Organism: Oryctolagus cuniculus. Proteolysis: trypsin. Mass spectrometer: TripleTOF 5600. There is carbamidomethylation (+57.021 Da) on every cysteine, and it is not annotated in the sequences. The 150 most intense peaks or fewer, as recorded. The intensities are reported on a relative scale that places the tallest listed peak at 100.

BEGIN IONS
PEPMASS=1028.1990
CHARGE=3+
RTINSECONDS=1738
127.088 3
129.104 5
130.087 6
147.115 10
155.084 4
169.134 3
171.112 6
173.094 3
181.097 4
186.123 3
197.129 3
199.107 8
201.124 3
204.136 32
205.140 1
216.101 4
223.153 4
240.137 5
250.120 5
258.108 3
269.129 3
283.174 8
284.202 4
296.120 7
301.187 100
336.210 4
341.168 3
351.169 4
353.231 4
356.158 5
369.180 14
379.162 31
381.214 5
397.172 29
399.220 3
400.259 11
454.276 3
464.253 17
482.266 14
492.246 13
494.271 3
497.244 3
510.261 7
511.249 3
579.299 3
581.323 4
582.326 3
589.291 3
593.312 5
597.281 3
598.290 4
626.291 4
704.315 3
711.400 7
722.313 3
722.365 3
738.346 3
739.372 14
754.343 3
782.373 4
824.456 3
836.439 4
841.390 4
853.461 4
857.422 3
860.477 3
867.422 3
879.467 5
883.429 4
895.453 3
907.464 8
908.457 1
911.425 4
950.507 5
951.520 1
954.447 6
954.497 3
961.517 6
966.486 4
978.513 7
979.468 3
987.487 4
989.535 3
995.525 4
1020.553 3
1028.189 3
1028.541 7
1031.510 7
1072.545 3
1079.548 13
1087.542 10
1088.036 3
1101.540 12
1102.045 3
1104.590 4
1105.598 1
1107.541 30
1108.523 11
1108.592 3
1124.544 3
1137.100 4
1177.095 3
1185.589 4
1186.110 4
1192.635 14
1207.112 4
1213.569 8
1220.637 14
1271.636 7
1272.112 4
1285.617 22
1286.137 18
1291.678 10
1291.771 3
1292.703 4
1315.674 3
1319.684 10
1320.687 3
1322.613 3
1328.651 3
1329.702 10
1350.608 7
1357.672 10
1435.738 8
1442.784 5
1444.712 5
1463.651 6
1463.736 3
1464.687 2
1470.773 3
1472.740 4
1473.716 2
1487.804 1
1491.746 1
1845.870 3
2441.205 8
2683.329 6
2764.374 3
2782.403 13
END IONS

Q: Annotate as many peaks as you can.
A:
129.104: y1-H2O+
130.087: y1-NH3+
147.115: y1+
169.134: int. PV-CO
171.112: int. PT-CO
181.097: int. PT-H2O
186.123: y2-H2O+
197.129: int. PV
199.107: int. PT
201.124: int. IS
204.136: y2+
205.140: y2+ isotope
240.137: int. PAA
258.108: int. EQ
283.174: y3-H2O+
296.120: b3+
301.187: y3+
353.231: int. PVR
369.180: a4+
379.162: b4-H2O+
397.172: b4+
400.259: y4+
492.246: b5-H2O+
494.271: int. KDHI
510.261: b5+
597.281: b6+
598.290: b12-H2O++
739.372: int. PVREQE
782.373: b8+
883.429: b9+
1101.540: b20++
1102.045: b20++ isotope
1177.095: b22-NH3++
1185.589: b22++
1213.569: b12+
1285.617: b24++
1350.608: b13+
1442.784: y27++
1463.736: b14+
2441.205: b23+
2683.329: b25+
2764.374: b26-H2O+
2782.403: b26+

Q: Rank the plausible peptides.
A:
1. (pyro)-QSPTISQGTSKDHIPVREQEPAAEIVPGK	high, 99%

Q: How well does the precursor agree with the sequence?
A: The error is +0.7 ppm, given a calculated m/z of 1028.1983.

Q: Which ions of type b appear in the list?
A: b3, b4, b5, b6, b8, b9, b12, b13, b14, b20, b22, b23, b24, b25 and b26.